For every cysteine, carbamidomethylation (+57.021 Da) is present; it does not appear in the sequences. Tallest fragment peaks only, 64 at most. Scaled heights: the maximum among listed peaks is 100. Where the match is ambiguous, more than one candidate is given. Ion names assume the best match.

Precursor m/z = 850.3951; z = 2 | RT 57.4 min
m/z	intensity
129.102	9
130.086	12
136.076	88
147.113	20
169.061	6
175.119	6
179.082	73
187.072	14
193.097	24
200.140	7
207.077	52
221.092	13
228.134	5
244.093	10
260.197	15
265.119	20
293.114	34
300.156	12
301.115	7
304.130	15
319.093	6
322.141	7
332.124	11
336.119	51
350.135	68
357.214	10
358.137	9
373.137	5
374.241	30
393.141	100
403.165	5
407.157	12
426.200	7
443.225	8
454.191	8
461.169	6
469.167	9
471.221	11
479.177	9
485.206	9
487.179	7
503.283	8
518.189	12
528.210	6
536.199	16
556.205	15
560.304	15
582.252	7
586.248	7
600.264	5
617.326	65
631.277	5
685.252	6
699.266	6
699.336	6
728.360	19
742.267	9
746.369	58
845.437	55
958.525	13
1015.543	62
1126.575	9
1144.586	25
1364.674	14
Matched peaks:
147.113: y1
260.197: y2
374.241: y3
503.283: y4
560.304: y5
617.326: y6
746.369: y7
845.437: y8
958.525: y9
1015.543: y10
1144.586: y11
1364.674: y13
207.077: b1
336.119: b2
393.141: b3
556.205: b4
685.252: b5
742.267: b6
129.102: y1-H2O
130.086: y1-NH3
357.214: y3-NH3
728.360: y7-H2O
1126.575: y11-H2O
179.082: a1
528.210: a4
169.061: EG-H2O internal
187.072: EG internal
193.097: GY-CO internal
200.140: NI-CO internal
221.092: GY internal
228.134: NI internal
244.093: EN internal
265.119: YE-CO internal
293.114: YE internal
300.156: EGL internal
301.115: GEN internal
332.124: EGY-H2O internal
350.135: EGY internal
358.137: GGEN internal
373.137: EGGE internal
407.157: GYEG internal
479.177: EGYE internal
136.076: imm. Y
Interpretation: [+43.0058]-YEGYEGLVEGGENIK
How sure: 99%
Modified residues: carbamylation on the N-terminus; Elemental formula: C74H110N18O28; Explained intensity: 87%; Backbone bonds with an ion: 14 of 14; Protein match: ATP-dependent 6-phosphofructokinase, liver type (PFKL, P17858); Protein's organism: Homo sapiens

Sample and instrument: The specimen is from Homo sapiens. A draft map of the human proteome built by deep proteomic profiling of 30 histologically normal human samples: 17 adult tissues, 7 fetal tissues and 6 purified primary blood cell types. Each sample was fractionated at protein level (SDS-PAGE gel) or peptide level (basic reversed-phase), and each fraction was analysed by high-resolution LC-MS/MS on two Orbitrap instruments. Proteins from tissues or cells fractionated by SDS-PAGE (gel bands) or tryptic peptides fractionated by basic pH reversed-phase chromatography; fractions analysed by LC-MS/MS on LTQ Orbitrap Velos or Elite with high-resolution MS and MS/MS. Fragmentation was done with HCD.